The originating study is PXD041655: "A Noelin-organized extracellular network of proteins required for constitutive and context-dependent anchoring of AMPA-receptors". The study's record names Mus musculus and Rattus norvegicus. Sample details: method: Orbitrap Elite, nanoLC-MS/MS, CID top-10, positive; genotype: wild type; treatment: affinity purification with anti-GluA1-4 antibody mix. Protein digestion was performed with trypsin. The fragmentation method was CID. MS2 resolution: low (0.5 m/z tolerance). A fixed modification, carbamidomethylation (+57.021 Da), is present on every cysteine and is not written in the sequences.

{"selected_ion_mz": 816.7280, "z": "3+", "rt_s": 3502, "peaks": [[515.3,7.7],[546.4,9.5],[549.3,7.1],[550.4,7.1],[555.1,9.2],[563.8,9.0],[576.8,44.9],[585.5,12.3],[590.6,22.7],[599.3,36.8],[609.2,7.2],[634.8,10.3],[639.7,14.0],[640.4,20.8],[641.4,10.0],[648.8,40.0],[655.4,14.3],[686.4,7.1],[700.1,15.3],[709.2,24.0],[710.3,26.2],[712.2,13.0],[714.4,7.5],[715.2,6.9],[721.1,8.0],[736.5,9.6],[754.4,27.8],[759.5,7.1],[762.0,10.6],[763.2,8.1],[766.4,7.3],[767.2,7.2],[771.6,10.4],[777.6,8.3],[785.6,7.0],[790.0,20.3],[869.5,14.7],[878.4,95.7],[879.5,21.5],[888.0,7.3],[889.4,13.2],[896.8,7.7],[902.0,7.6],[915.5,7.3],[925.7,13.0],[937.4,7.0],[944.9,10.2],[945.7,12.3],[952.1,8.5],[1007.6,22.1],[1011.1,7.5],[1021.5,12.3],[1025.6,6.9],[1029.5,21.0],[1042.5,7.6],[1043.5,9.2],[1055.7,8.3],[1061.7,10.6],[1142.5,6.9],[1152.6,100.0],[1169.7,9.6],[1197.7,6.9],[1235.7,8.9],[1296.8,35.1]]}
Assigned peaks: {"y8": 869.5, "y9": 1055.7, "y10": 1152.6, "y10++": 576.8, "y13++": 710.3, "b9": 915.5, "b10": 1029.5, "b10++": 515.3, "b11++": 563.8, "b12": 1197.7, "b12++": 599.3, "b13": 1296.8, "b13++": 648.8, "b7-NH3": 714.4, "b12-H2O++": 590.6}
Suggested sequence: RGNAGDCLANPAVPWGQGIDIQ(-17.03)R
Match confidence: unlikely
Lower-ranked matches: RGNAGDCLANPAVPWGQ(-17.03)GIDIQR [unlikely]
Observed mass: 2447.162 Da